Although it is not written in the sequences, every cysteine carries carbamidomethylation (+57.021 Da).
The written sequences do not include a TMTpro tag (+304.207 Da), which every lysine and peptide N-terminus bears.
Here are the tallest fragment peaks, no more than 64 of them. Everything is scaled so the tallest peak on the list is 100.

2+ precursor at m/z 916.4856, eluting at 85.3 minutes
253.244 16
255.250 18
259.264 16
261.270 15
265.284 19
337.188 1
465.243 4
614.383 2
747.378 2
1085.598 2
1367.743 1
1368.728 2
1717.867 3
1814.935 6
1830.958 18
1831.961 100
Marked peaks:
614.38: y2+ +YK
1085.60: y6+
1367.74: y9+ +PAN
465.24: b1+ +C
747.38: b4+ +PAN
1831.96: precursor+
Sequence: CPANPTCIYK (prob. 80%)

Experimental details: This sample is of Cricetulus griseus origin. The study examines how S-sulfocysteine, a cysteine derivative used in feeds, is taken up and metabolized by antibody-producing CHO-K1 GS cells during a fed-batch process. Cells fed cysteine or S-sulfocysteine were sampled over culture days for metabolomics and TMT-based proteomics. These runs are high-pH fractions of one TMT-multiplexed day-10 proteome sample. Sample conditions: run type: fraction series; strain: CHO-K1 GS; material: cells; extract: tryptic peptides, high pH reversed-phase fraction; fraction: fraction 3. The proteins underwent trypsin digestion. The measurements were made on timsTOF Pro.